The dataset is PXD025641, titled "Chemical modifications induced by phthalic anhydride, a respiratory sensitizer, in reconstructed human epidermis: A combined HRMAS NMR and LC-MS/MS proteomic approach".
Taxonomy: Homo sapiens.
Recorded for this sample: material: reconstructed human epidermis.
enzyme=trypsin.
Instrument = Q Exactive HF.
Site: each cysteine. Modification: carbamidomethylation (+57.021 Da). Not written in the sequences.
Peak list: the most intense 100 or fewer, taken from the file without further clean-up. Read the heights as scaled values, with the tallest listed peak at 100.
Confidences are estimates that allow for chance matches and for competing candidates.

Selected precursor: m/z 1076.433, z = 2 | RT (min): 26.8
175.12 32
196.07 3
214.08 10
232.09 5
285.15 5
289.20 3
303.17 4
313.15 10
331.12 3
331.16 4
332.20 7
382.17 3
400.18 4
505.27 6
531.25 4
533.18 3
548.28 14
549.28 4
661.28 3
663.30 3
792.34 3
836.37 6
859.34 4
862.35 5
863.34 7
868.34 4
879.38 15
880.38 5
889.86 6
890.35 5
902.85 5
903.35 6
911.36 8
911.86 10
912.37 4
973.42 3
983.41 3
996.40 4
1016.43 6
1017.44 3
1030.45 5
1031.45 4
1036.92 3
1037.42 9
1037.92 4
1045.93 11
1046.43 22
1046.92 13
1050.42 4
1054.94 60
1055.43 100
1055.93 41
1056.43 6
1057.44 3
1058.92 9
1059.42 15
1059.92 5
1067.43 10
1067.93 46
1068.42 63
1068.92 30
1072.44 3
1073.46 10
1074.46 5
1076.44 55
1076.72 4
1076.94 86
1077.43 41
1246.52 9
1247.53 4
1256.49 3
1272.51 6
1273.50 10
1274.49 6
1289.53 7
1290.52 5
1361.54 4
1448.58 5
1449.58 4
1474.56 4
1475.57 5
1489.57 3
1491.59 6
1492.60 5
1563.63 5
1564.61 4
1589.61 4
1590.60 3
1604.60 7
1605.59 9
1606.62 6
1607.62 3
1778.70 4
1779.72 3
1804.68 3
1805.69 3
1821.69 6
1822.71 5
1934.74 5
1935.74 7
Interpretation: GSSVSQDSDSEGHSEDSER(+0.98)R
Probability: 65%
Other possibilities: GSSVSQDSDSEGHSEDSERR(+0.98) (20%)
The fragments leave the site open.
Protein: Filaggrin (FLG, P20930)
Precursor neutral mass: 2150.851 Da
Annotated peaks (top candidate): y1+ = 175.12, y2+ = 332.20, y4+ = 548.28, y5+ = 663.30, y6+ = 792.34, y7+ = 879.38, y8+ = 1016.43, y9+ = 1073.46, y11+ = 1289.53, y13+ = 1491.59, y14+ = 1606.62, y16+ = 1821.69, y16++ = 911.36, b3+ = 232.09, b4+ = 331.16, b7+ = 661.28, b9+ = 863.34, b13+ = 1273.50, b15+ = 1489.57, b16+ = 1604.60, y4-NH3+ = 531.25, y7-NH3+ = 862.35, y9-H2O+ = 1055.43, y11-NH3+ = 1272.51, y13-NH3+ = 1474.56, y14-NH3+ = 1589.61, y15-NH3++ = 859.34, y16-NH3+ = 1804.68, y16-NH3++ = 902.85, b3-H2O+ = 214.08, b4-H2O+ = 313.15, b5-H2O+ = 400.18, a4+ = 303.17, parent-H2O++ = 1067.43, parent-NH3++ = 1067.93, parent++ = 1076.44, int SQD = 331.12, y4+ 13C = 549.28, y7+ 13C = 880.38, y16-NH3++ 13C = 903.35, y16++ 13C = 911.86, y16++ 13C2 = 912.37, y8+ 13C = 1017.44, y9-H2O+ 13C = 1056.43, y9-H2O+ 13C2 = 1057.44, parent-NH3++ 13C = 1068.42, parent-NH3++ 13C2 = 1068.92, y9+ 13C = 1074.46, parent++ 13C = 1076.94, y13-NH3+ 13C = 1475.57, y13+ 13C = 1492.60, y14-NH3+ 13C = 1590.60, b16+ 13C = 1605.59, y14+ 13C = 1607.62, y16-NH3+ 13C = 1805.69